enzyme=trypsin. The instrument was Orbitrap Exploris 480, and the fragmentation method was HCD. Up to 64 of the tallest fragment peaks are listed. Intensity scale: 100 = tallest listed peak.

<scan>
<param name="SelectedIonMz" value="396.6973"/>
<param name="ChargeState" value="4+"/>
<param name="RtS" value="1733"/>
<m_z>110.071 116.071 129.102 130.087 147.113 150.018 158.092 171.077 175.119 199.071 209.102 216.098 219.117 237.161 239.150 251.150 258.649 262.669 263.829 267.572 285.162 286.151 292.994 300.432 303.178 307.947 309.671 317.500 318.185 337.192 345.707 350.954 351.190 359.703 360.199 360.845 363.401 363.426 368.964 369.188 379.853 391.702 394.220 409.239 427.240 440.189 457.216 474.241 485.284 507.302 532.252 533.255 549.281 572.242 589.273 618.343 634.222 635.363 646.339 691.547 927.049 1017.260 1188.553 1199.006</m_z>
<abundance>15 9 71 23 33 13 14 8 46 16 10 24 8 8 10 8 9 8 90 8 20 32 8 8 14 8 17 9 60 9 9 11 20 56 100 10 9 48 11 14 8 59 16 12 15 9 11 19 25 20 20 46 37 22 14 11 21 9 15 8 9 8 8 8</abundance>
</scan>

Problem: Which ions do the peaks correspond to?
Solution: 175.119 y1 +R, 303.178 y2 +Q, 360.199 y3 +G, 474.241 y4 +N, 589.273 y5 +D, 394.220 b4, 507.302 b5 +I, 635.363 b6 +Q, 318.185 b6++, 391.702 b7++ +M(ox), 158.092 y1-NH3, 286.151 y2-NH3, 457.216 y4-NH3, 572.242 y5-NH3, 239.150 b3-H2O, 309.671 b6-NH3++, 110.071 imm(H)

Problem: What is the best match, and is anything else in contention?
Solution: GKAHIQM(ox)VNDNGQR - high

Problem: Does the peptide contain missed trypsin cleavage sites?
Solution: 1, C-terminal to K2.

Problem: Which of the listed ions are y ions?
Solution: y1, y2, y3, y4 and y5.